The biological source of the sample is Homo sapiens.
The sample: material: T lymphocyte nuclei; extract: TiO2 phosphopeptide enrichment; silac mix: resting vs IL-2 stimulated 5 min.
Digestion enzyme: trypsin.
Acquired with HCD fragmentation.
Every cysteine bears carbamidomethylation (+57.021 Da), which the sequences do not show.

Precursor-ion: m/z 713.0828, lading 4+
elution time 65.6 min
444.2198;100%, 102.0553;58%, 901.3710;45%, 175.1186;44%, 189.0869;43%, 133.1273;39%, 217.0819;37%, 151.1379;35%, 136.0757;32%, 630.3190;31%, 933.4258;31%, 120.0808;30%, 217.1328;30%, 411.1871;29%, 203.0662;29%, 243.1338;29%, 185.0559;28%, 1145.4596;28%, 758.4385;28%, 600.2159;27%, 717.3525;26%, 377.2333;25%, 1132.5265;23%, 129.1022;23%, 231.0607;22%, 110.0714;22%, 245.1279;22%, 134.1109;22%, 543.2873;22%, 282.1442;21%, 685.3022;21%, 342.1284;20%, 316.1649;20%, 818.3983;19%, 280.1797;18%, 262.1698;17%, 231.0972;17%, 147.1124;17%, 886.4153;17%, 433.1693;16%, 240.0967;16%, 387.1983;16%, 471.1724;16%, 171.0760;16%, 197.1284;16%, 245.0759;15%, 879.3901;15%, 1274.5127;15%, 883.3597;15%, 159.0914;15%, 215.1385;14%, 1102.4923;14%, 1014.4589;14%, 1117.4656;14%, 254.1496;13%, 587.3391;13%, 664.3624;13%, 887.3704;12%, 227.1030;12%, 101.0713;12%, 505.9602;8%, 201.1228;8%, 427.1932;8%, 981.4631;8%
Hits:
1. SEPVKEESSELEQPFAQDTSSVGPDR isolated at M+1 [good, 90%]
Modifications: none
Chemical formula: C119H186N32O49
Calculated mass: 2847.3046 Da
Intensity explained: 38%
Residues whose order the peaks leave open: S1-E2, P3-S8, S9-E10, L11-F15, A16-Q17, P24-D25
Fragment assignments:
444.2198;100% (y4+), 102.0553;58% (immonium E), 901.3710;45% (none), 175.1186;44% (y1+), 189.0869;43% (a2+), 133.1273;39% (none), 217.0819;37% (b2+), 151.1379;35% (none), 136.0757;32% (none), 630.3190;31% (y6+), 933.4258;31% (y9+), 120.0808;30% (immonium F), 217.1328;30% (none), 411.1871;29% (none), 203.0662;29% (none), 243.1338;29% (none), 185.0559;28% (none), 1145.4596;28% (none), 758.4385;28% (none), 600.2159;27% (none), 717.3525;26% (y7+), 377.2333;25% (none), 1132.5265;23% (y11+), 129.1022;23% (none), 231.0607;22% (none), 110.0714;22% (none), 245.1279;22% (none), 134.1109;22% (none), 543.2873;22% (y5+), 282.1442;21% (none), 685.3022;21% (none), 342.1284;20% (none), 316.1649;20% (internal-PFA), 818.3983;19% (y8+), 280.1797;18% (none), 262.1698;17% (none), 231.0972;17% (none), 147.1124;17% (none), 886.4153;17% (b8+), 433.1693;16% (none), 240.0967;16% (none), 387.1983;16% (y3+), 471.1724;16% (none), 171.0760;16% (none), 197.1284;16% (none), 245.0759;15% (none), 879.3901;15% (none), 1274.5127;15% (none), 883.3597;15% (none), 159.0914;15% (none), 215.1385;14% (none), 1102.4923;14% (b10+), 1014.4589;14% (none), 1117.4656;14% (none), 254.1496;13% (internal-VGP), 587.3391;13% (none), 664.3624;13% (none), 887.3704;12% (none), 227.1030;12% (none), 101.0713;12% (immonium Q), 505.9602;8% (none), 201.1228;8% (none), 427.1932;8% (y4-NH3+), 981.4631;8% (none)